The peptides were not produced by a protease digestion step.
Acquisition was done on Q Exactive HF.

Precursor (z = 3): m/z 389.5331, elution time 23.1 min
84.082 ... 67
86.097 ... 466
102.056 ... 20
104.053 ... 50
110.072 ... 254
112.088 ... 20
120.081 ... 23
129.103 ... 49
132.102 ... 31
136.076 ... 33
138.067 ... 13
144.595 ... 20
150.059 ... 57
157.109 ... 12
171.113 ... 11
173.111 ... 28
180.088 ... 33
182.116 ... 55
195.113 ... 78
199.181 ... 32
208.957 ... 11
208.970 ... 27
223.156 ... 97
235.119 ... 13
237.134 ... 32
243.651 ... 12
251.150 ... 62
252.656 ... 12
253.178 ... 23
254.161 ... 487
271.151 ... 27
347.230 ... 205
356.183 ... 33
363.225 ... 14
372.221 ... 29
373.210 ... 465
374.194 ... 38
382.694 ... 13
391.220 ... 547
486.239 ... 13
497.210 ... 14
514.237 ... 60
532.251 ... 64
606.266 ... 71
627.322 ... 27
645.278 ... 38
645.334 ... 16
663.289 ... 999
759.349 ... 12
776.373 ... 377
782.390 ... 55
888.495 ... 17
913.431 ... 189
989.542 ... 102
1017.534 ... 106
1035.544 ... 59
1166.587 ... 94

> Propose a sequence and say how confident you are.
RPHLGGRNEM
P(correct): 99%
Other candidates: none

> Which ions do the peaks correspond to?
ion	m/z
Imm-L/I	86.097
Imm-E	102.056
Imm-M	104.053
Imm-H	110.072
Imm-R-NH3	112.088
y1	150.059
LG internal	171.113
HL-CO internal	223.156
PH internal	235.119
b2-NH3	237.134
b4-H2O 2+	243.651
HL internal	251.150
b4 2+	252.656
b2	254.161
RN internal	271.151
a3	363.225
b3-H2O	373.210
b3-NH3	374.194
b3	391.220
y5	606.266
y6-H2O	645.278
y6	663.289
y7-NH3	759.349
y7	776.373
b8	888.495
y8	913.431
a9	989.542
b9	1017.534
precursor	1166.587

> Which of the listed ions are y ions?
y1, y5, y6, y7 and y8.

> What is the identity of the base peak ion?
That's y6 at m/z 663.289, in other words the last 6 residues (GGRNEM), charge 1+.

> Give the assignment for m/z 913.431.
m/z 913.431 represents y8, namely the last 8 residues (HLGGRNEM), charge 1+.

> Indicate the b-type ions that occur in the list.
b2, b3, b4, b8 and b9.